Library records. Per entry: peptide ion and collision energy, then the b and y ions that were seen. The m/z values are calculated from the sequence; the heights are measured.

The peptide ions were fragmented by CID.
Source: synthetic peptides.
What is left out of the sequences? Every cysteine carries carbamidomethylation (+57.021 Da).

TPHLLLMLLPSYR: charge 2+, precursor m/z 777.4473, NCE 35
336.167 <1%> b3+
338.182 <1%> y2+
338.213 <1%> b6++
425.214 <1%> y3+
440.241 <1%> y7++
449.251 <2%> b4+
460.275 <1%> b8++
522.267 <27%> y4+
553.326 <1%> y9++
562.335 <3%> b5+
565.344 <1%> b10++
635.351 <13%> y5+
675.419 <5%> b6+
678.397 <100%> y11++
690.391 <1%> b12++
726.923 <1%> y12++
748.435 <7%> y6+
806.459 <4%> b7+
879.476 <8%> y7+
919.543 <10%> b8+
992.560 <7%> y8+
1032.627 <17%> b9+
1105.644 <7%> y9+
1129.680 <1%> b10+
1216.712 <1%> b11+
1218.728 <2%> y10+
1355.787 <1%> y11+
1379.776 <1%> b12+
1452.840 <1%> y12+

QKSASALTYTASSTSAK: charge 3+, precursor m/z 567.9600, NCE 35
172.600 <1%> b3++
218.150 <4%> y2+
247.134 <1%> y5++
257.161 <1%> b2+
287.153 <1%> b6++
290.650 <1%> y6++
305.182 <16%> y3+
326.169 <2%> y7++
343.695 <9%> b7++
376.693 <14%> y8++
394.219 <28%> b8++
406.230 <26%> y4+
415.230 <1%> b4+
458.225 <47%> y9++
475.751 <41%> b9++
493.262 <35%> y5+
502.262 <1%> b5+
508.748 <30%> y10++
526.275 <59%> b10++
561.793 <24%> b11++
573.299 <2%> b6+
580.294 <100%> y6+
600.809 <1%> y12++
605.309 <30%> b12++
644.325 <2%> y13++
648.825 <20%> b13++
651.331 <89%> y7+
686.383 <18%> b7+
699.349 <17%> b14++
723.360 <1%> y15++
742.865 <13%> b15++
752.378 <83%> y8+
778.384 <11%> b16++
787.407 <20%> y16++
787.431 <20%> b8+
915.442 <32%> y9+
950.494 <5%> b9+
1016.490 <9%> y10+
1051.542 <1%> b10+
1122.579 <1%> b11+
1129.573 <1%> y11+
1200.611 <1%> y12+
1209.611 <1%> b12+

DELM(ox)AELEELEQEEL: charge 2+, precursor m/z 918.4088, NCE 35
261.145 <1%> y2+
358.161 <5%> b3+
390.187 <7%> y3+
505.196 <15%> b4+
518.246 <15%> y4+
576.233 <16%> b5+
647.288 <22%> y5+
705.276 <76%> b6+
760.372 <56%> y6+
818.360 <53%> b7+
889.415 <100%> y7+
947.403 <57%> b8+
1018.458 <46%> y8+
1076.445 <68%> b9+
1131.542 <89%> y9+
1189.529 <63%> b10+
1260.584 <17%> y10+
1318.572 <35%> b11+
1331.621 <16%> y11+
1446.630 <16%> b12+
1478.657 <8%> y12+
1575.673 <17%> b13+
1591.741 <7%> y13+
1704.716 <2%> b14+
1720.783 <1%> y14+

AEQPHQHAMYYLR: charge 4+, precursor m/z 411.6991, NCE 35
144.605 <1%> y2++
175.119 <6%> y1+
201.087 <28%> b2+
226.137 <7%> y3++
276.796 <3%> b7+++
282.132 <3%> b5++
288.203 <19%> y2+
300.475 <14%> b8+++
307.668 <7%> y4++
329.146 <2%> b3+
344.156 <16%> b9+++
346.162 <3%> b6++
373.189 <9%> y5++
398.510 <5%> b10+++
414.691 <1%> b7++
426.198 <4%> b4+
439.217 <43%> y10+++
450.210 <64%> b8++
451.266 <48%> y3+
477.237 <60%> y7++
481.903 <54%> y11+++
490.559 <1%> b12+++
515.730 <38%> b9++
524.917 <100%> y12+++
541.266 <3%> y8++
597.261 <25%> b10++
609.795 <11%> y9++
614.330 <56%> y4+
658.322 <25%> y10++
678.793 <4%> b11++
691.316 <2%> b6+
722.351 <1%> y11++
745.370 <10%> y5+
816.407 <2%> y6+
828.375 <1%> b7+
899.412 <1%> b8+
953.466 <1%> y7+
1030.452 <1%> b9+
1081.525 <1%> y8+

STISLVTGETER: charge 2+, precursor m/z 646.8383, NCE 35
189.087 <1%> b2+
302.171 <2%> b3+
304.162 <5%> y2+
389.203 <5%> b4+
396.198 <1%> y7++
405.209 <17%> y3+
496.256 <3%> y9++
502.287 <15%> b5+
534.252 <18%> y4+
552.798 <24%> y10++
591.273 <100%> y5+
601.356 <29%> b6+
603.322 <3%> y11++
692.321 <95%> y6+
702.403 <24%> b7+
759.425 <4%> b8+
791.389 <83%> y7+
888.467 <7%> b9+
904.473 <15%> y8+
989.515 <4%> b10+
991.505 <25%> y9+
1104.589 <3%> y10+
1118.558 <2%> b11+